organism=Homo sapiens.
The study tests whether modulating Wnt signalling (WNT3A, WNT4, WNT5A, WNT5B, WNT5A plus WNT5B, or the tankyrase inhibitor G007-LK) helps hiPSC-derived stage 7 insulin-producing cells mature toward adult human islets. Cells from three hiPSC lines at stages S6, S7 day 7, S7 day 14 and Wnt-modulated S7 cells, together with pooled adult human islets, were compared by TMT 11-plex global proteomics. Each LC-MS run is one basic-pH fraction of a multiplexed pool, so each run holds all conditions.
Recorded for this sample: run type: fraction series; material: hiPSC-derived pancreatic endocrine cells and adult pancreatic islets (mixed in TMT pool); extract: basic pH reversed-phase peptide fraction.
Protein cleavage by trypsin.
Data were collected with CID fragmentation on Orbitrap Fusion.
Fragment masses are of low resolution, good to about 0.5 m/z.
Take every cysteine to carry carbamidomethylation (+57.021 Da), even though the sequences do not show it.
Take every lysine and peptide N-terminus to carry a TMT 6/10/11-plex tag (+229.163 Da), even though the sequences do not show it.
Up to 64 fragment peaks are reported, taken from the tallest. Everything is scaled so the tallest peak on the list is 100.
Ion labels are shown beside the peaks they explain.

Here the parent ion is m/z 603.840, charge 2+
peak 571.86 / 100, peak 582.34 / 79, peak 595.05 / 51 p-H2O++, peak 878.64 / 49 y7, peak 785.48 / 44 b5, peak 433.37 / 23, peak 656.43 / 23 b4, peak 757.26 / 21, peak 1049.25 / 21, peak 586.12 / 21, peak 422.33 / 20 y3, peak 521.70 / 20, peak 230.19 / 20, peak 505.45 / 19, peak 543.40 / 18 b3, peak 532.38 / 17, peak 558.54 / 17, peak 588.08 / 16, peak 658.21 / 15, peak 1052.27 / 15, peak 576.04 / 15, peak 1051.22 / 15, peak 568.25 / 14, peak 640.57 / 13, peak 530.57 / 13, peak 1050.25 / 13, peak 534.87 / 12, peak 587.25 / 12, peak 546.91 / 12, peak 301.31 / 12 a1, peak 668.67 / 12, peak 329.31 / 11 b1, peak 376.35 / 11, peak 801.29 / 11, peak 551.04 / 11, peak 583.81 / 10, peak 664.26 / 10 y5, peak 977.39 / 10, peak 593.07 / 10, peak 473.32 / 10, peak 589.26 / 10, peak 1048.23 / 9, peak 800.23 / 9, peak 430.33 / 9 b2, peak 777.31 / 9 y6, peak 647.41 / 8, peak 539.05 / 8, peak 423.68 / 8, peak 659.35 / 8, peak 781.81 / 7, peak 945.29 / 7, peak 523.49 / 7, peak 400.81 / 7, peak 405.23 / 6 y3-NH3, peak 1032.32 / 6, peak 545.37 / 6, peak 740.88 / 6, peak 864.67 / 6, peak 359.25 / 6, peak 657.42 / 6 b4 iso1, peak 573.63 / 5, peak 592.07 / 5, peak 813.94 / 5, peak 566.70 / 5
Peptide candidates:
1. VTLLECSR: 99%
Cleavages seen: 5 of 7 | Protein match: PDZ domain-containing protein 8 (PDZD8, Q8NEN9) | Location: 325-332